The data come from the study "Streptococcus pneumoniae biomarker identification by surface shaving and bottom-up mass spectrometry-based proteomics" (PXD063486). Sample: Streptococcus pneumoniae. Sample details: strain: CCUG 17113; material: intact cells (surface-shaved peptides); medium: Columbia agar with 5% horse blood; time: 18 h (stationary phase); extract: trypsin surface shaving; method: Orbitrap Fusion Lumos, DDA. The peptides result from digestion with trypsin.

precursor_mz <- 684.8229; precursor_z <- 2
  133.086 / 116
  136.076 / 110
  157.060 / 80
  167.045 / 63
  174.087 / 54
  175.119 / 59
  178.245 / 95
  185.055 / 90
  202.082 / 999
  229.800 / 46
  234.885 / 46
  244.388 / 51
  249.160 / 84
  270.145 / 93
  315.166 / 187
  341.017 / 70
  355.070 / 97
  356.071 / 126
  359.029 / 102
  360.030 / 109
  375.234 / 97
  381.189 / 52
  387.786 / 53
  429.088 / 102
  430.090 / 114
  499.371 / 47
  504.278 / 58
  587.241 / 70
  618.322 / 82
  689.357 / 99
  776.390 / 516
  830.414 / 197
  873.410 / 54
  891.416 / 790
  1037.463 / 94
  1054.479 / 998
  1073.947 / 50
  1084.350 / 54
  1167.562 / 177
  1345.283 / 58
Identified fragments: b2 = 202.082; y9 = 1054.479; y8 = 891.416; y7 = 776.390; b3 = 315.166; y10 = 1167.562; immonium Y = 136.076; y6 = 689.357; y3 = 375.234; b2-NH3 = 185.055; y5 = 618.322; y1 = 175.119; y4 = 504.278; y8-H2O = 873.410; a2 = 174.087
Proposed peptide: SNIYDSANELSR
Reliability: near certain, 99%
Modifications: none | Molecular formula: C56H89N17O23 | Error: -0.3 ppm | Intensity explained: 68% | Bonds covered: 9 of 11 | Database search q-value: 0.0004 | Protein's organism: Streptococcus pneumoniae | Neutral mass: 1367.631 Da